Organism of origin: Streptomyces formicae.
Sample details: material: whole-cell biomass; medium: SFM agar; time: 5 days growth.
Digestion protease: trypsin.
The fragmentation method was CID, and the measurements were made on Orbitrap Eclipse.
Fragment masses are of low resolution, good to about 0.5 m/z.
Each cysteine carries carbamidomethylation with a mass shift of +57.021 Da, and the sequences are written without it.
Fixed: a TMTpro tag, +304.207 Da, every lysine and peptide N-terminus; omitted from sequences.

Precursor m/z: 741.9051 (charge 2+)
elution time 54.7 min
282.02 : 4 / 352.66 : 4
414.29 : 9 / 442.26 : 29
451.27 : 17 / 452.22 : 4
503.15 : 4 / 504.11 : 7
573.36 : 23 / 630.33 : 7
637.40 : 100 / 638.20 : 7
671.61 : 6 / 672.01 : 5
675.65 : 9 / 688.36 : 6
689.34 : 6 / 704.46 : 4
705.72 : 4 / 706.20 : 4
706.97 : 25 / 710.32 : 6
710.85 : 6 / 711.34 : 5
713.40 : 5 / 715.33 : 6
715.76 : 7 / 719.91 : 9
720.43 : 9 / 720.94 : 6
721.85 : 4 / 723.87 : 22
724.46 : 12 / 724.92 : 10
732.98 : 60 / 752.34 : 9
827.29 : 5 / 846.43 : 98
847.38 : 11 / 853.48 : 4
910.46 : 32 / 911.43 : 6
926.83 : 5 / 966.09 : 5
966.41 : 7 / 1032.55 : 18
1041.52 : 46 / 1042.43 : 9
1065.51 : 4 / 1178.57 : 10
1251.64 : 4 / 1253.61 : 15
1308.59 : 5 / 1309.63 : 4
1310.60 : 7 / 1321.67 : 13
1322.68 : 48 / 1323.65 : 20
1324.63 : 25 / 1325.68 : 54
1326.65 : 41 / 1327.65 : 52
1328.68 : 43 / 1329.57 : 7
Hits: {"HMGTDWK": "99%"}
PTMs: only the fixed ones
Formula: C54[13C]14H105N13[15N]4O17S
Mass error: +0.7 ppm
Share of listed intensity explained: 46%
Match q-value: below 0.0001
Source protein: Chaperone protein DnaK (dnaK, A0ABY3WCL9)
Organism: Streptomyces formicae
Annotation: y2 (637.40); b5 (846.43); prec-18(2+) (732.98); y6 (1041.52); y5 (910.46); b1 (442.26); b2 (573.36); b6 (1032.55); y1 (451.27); b5 13C (847.38); a1 (414.29); y3 (752.34); y6 13C (1042.43); b3 (630.33); y5 13C (911.43); b4-18 (713.40); y1 13C (452.22); y4 (853.48)